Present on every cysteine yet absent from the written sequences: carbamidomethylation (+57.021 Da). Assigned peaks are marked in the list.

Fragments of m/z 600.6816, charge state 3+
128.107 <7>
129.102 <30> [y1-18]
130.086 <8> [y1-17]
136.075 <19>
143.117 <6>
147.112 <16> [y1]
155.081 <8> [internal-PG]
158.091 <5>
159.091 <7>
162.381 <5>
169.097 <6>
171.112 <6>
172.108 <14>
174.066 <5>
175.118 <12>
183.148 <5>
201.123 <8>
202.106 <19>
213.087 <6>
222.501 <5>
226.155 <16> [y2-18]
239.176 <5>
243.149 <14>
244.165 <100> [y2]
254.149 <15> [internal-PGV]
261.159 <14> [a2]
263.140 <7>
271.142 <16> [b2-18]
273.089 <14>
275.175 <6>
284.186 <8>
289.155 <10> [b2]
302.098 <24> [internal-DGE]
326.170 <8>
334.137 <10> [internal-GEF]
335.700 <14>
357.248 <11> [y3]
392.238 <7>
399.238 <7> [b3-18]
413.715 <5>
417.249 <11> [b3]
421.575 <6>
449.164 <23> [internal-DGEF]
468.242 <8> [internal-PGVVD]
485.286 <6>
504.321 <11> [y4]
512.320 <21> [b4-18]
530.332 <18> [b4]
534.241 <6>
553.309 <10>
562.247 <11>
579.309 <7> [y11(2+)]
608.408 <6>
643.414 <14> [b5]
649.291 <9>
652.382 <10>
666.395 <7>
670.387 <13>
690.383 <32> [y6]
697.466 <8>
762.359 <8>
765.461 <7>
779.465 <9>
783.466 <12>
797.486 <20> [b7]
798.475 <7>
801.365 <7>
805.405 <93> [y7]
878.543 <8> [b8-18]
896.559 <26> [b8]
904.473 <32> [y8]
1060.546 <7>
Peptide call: (+42.01)-VFKIIPGVVDGEFLPK [80%]; alternatively something unlisted [20%]
Precursor neutral mass: 1799.023 Da

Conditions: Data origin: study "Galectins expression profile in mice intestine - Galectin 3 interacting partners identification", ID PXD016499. The sample analysed here came from Mus musculus. Sample details: strain: C57BL/6; material: jejunum enterocytes. The protease here was trypsin. MS2 fragmentation method: HCD.